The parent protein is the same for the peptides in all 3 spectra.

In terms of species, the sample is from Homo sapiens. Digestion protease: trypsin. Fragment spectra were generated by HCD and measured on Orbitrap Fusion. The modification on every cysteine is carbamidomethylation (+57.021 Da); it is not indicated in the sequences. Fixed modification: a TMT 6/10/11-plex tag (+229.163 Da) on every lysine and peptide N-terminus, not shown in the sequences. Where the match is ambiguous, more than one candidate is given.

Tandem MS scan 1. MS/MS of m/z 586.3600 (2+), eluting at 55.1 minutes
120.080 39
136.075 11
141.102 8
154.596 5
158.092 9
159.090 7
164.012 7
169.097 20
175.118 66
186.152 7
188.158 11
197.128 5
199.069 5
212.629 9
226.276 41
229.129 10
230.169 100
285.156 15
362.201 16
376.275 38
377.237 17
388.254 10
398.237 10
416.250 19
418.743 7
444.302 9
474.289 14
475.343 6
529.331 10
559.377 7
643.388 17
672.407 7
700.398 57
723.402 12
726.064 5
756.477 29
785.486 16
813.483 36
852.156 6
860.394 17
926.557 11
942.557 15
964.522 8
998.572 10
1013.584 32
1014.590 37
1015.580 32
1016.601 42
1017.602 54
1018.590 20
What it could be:
1) WLGNLLAR 0.99
Peak identities: 230.169 is tag ion; 175.118 is y1; 700.398 is b4; 813.483 is b5; 756.477 is y7; 416.250 is b1; 643.388 is y6; 785.486 is a5; 285.156 is internal LGN; 926.557 is b6; 388.254 is a1; 529.331 is b2; 398.237 is internal LGNL; 229.129 is y2-NH3; 158.092 is y1-NH3; 672.407 is a4; 159.090 is immonium W

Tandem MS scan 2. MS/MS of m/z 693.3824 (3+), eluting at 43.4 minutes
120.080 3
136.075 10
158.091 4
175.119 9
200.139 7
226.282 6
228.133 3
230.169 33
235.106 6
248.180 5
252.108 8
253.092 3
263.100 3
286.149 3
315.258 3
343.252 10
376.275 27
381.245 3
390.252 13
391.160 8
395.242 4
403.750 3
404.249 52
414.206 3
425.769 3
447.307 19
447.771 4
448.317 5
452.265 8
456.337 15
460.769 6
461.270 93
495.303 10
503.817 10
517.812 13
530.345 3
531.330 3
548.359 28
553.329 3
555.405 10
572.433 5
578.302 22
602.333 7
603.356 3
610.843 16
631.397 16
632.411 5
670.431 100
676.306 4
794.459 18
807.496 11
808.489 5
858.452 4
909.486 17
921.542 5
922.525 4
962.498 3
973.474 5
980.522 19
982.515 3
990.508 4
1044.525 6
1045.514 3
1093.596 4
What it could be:
1) LIVDHNIADYM[Oxidation]TAK 0.99
Peak identities: 670.431 is b4; 461.270 is b6^2; 404.249 is b5^2; 230.169 is tag ion; 548.359 is y3; 376.275 is y1; 447.307 is y2; 980.522 is y7-CH4SO; 794.459 is y5-CH4SO; 909.486 is y6-CH4SO; 631.397 is y4-CH4SO; 610.843 is b9^2; 456.337 is b2; 517.812 is b7^2; 807.496 is b5; 343.252 is b1; 555.405 is b3; 136.075 is immonium Y; 452.265 is b6-H2O^2; 252.108 is internal HN; 200.139 is internal NI-CO; 602.333 is b9-NH3^2; 1044.525 is y7; 921.542 is b6; 973.474 is y6; 395.242 is b5-H2O^2; 858.452 is y5; 228.133 is internal NI; 553.329 is b8^2; 253.092 is internal DH; 530.345 is y3-H2O; 315.258 is a1; 531.330 is y3-NH3

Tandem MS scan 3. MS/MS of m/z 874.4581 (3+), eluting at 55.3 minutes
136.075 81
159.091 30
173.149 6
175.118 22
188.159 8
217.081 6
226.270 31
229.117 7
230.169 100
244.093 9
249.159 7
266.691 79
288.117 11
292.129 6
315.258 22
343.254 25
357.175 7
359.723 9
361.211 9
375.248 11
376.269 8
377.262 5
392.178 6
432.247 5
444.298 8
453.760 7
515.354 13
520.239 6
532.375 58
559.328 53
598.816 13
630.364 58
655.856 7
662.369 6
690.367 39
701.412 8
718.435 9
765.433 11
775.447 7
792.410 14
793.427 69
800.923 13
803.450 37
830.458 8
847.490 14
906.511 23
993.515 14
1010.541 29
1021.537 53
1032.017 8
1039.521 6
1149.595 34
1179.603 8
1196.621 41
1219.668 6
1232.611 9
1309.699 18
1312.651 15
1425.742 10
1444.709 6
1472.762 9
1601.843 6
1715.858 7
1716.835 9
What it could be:
1) ITDAYLDQYLWYEADKR 0.99
Peak identities: 230.169 is tag ion; 136.075 is immonium Y; 266.691 is y2^2; 793.427 is b5; 630.364 is b4; 532.375 is y2; 559.328 is b3; 1021.537 is b7; 1196.621 is y7; 1149.595 is b8; 159.091 is immonium W; 1010.541 is y6; 343.254 is b1; 906.511 is b6; 175.118 is y1; 315.258 is a1; 1309.699 is y8; 1312.651 is b9; 792.410 is y10-NH3^2; 847.490 is y5; 993.515 is y6-NH3; 800.923 is y10^2; 515.354 is y2-NH3; 598.816 is y7^2; 765.433 is a5; 288.117 is internal TDA; 1425.742 is b10; 718.435 is y4; 244.093 is internal DQ; 359.723 is y4^2; 1472.762 is y9; 830.458 is y5-NH3; 701.412 is y4-NH3; 1032.017 is y14^2; 1179.603 is y7-NH3; 444.298 is b2; 229.117 is internal LD; 357.175 is internal LDQ; 1715.858 is y11; 392.178 is internal YLD; 217.081 is internal TD; 292.129 is internal QY; 520.239 is internal YLDQ

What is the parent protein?
Pre-mRNA-processing-splicing factor 8 (PRPF8, Q6P2Q9).